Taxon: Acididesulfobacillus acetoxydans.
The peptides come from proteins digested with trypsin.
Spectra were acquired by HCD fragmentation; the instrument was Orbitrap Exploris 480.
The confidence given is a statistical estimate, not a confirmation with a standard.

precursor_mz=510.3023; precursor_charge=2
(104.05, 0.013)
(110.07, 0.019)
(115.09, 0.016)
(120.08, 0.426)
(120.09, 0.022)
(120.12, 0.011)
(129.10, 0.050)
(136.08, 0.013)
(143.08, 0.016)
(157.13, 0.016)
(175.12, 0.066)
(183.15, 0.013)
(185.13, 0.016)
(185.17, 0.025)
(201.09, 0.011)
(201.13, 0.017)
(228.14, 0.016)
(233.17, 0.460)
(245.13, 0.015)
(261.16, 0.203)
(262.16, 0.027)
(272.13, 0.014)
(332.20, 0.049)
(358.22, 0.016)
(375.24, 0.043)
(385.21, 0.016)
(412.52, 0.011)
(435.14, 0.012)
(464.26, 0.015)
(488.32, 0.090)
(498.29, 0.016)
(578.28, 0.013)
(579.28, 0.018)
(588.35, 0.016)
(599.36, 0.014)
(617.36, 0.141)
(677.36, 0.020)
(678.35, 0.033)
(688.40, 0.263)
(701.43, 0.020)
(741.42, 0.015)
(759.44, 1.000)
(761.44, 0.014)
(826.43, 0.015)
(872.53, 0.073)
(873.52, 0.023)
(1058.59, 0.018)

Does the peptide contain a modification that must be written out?
None.

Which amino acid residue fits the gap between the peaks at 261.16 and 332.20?
Gap 71.04: alanine (A), residue mass 71.04.

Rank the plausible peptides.
FLAAEILSR
ID confidence: 99%

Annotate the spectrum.
175.12  y1
375.24  y3
488.32  y4
617.36  y5
688.40  y6
759.44  y7
872.53  y8
261.16  b2
332.20  b3
245.13  y2-NH3
741.42  y7-H2O
233.17  a2
115.09  int AA-CO
143.08  int AA
157.13  int LA-CO
185.13  int LA
201.09  int AE
201.13  int LS
272.13  int AAE
385.21  int LAAE
120.08  imm(F)